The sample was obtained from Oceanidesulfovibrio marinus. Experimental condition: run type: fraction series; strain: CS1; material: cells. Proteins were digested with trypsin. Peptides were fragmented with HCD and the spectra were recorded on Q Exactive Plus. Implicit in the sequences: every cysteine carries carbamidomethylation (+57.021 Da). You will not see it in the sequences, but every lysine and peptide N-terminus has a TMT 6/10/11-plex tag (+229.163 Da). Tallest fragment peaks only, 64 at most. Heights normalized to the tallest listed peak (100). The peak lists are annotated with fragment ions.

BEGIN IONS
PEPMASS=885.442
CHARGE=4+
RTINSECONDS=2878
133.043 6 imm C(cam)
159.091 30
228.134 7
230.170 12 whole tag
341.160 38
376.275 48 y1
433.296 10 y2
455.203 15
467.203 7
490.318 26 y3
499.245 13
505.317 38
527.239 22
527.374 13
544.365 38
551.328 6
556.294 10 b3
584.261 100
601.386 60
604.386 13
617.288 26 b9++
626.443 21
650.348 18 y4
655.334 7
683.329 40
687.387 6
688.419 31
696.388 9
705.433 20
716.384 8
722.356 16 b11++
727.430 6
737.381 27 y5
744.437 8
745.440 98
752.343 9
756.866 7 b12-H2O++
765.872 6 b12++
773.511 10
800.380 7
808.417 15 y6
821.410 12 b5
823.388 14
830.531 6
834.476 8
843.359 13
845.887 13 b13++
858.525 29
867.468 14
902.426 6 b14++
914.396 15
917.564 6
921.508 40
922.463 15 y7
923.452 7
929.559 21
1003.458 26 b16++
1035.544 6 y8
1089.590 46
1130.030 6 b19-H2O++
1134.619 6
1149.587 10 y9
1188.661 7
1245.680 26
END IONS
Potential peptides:
#1 NPDQHPDAEPLSCISDIASLNLNASCGGK (high, 99%)
Theoretical neutral mass: 3537.7234 Da
Bond coverage: 17 of 28
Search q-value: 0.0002
Protein: Glutamate 5-kinase (proB, A0A6P1ZGX7)
Protein positions: 193-221
Species: Oceanidesulfovibrio marinus
Precursor neutral mass: 3537.739 Da
Probable co-eluting peptide: ALIVFGSTTGNTENVSETVEK (3+, m/z 885.48): y2 505.32, b3 527.37, y3 604.39, b4 626.44, y4 705.43, b5 773.51, b6 830.53, y5 834.48, b7 917.56, y6 921.51, y8 1134.62